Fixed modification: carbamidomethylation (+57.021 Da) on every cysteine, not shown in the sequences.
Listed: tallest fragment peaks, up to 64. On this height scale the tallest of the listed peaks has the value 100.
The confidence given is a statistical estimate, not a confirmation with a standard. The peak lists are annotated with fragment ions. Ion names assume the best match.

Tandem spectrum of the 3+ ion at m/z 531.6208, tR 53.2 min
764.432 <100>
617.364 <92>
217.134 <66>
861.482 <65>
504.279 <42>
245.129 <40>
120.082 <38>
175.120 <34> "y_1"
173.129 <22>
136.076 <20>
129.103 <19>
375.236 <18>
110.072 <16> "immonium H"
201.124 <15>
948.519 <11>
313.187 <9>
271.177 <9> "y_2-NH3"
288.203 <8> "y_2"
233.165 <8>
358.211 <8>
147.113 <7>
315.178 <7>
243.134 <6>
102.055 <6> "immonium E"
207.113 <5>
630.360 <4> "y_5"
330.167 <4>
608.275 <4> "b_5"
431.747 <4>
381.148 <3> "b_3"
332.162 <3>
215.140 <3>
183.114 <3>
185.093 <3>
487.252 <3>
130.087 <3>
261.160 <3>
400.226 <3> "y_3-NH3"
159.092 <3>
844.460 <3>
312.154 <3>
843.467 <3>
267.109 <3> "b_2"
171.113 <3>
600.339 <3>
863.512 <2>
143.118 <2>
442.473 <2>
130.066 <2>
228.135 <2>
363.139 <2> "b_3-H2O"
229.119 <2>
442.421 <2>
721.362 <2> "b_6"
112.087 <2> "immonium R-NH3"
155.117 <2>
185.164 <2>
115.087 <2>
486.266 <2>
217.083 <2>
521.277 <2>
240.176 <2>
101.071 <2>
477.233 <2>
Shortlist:
1) HENINLEIVNELR, 90%
Elemental formula: C68H113N21O23
Precursor mass error: +5.5 ppm
Backbone bonds with an ion: 7 of 12
From protein: Tetratricopeptide repeat protein (FUT82_03470, A0A0B7GV29)
Residues: 261-273
Stretches of unproven order: H1-E2, I4-N5, E7-I8, V9-E11
Looks chimeric with: ISPFIESLR (2+, m/z 531.30): 201.124 b_2, 375.236 y_3, 504.279 y_4, 617.364 y_5, 764.432 y_6, 861.482 y_7, 948.519 y_8

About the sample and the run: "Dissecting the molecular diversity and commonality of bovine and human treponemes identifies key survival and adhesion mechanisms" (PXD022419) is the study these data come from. Sample details: material: cell pellet. Digestion was done with trypsin. For these measurements the instrument was Q Exactive.